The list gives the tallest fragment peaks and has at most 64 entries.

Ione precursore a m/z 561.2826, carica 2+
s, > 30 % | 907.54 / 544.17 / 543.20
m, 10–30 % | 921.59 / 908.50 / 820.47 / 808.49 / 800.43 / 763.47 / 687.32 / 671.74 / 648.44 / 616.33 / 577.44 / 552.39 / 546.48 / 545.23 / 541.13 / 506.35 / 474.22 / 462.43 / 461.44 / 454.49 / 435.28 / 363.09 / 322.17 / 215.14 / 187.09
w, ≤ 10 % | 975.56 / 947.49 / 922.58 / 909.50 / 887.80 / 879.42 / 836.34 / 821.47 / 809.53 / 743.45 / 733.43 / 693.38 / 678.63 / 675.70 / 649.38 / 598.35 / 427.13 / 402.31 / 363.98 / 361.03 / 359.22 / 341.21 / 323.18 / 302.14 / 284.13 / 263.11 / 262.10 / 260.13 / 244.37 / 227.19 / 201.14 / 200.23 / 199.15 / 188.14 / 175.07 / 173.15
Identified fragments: 175.07: y1 | 322.17: y2 | 435.28: y3 | 506.35: y4 | 577.44: y5 | 648.44: y6 | 763.47: y7 | 820.47: y8 | 907.54: y9 | 454.49: y9²⁺ | 215.14: b2 | 302.14: b3 | 359.22: b4 | 474.22: b5 | 616.33: b7 | 687.32: b8 | 800.43: b9 | 947.49: b10 | 284.13: b3-H2O | 341.21: b4-H2O | 598.35: b7-H2O | 187.09: a2 | 552.39: precursor-H2O²⁺ | 649.38: y6 M+1 | 821.47: y8 M+1 | 908.50: y9 M+1
Top hit: N(deam)VSGDAAALFR
Confidence in the match: very strong
Modifications: deamidation on N1; Chemical formula: C48H76N14O17; Precursor mass error: -0.6 ppm; Matched intensity: 47%; Cleavages seen: 9 of 10; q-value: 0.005; Source protein: SWI/SNF complex subunit SWI3 (SWI3, P32591); Measured neutral mass: 1120.551 Da

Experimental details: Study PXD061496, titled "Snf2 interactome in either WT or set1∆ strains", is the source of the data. The analysed material came from Saccharomyces cerevisiae. Experimental condition: material: Snf2-GFP affinity purification; extract: GFP nanobody pull-down, in-gel trypsin digest. The protease here was trypsin. Data acquired on Orbitrap Fusion. Fragment tolerance: 0.5 m/z.